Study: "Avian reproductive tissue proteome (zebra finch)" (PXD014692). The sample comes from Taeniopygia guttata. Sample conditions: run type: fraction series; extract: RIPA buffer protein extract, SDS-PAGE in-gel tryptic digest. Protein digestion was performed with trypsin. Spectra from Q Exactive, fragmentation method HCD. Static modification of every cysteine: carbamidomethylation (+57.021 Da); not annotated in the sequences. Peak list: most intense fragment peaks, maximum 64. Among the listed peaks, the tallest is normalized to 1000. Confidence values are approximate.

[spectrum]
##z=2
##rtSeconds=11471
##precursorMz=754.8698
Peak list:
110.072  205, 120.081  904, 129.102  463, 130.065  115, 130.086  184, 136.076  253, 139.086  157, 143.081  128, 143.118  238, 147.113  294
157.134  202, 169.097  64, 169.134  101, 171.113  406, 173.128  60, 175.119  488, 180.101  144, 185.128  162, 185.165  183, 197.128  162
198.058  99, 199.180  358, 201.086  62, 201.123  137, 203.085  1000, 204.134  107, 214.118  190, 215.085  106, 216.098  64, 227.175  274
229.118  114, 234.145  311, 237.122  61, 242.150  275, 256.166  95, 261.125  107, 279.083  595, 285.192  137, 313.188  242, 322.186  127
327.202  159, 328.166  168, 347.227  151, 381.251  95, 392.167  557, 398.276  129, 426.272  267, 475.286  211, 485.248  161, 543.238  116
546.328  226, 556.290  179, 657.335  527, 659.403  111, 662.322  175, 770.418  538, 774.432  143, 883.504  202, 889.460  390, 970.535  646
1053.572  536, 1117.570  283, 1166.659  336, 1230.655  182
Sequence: M[Oxidation]MLM[Oxidation]SLITAYFR, 55%; alternatively MM[Oxidation]LM[Oxidation]SLITAYFR, 40%
From protein: Microsomal glutathione S-transferase 1 (MGST1, B5G0B4)
Matched peaks (best match): {"imm(F)": 120.081, "y8": 970.535, "b2": 279.083, "b3": 392.167, "y6": 770.418, "y9-CH4SO": 1053.572, "y5": 657.335, "y1": 175.119, "y10-CH4SO": 1166.659, "y9": 1117.570, "imm(Y)": 136.076, "y7": 883.504, "y10": 1230.655, "y4": 556.290, "b3-CH4SO": 328.166, "y3": 485.248, "y2": 322.186, "b2-CH4SO": 215.085}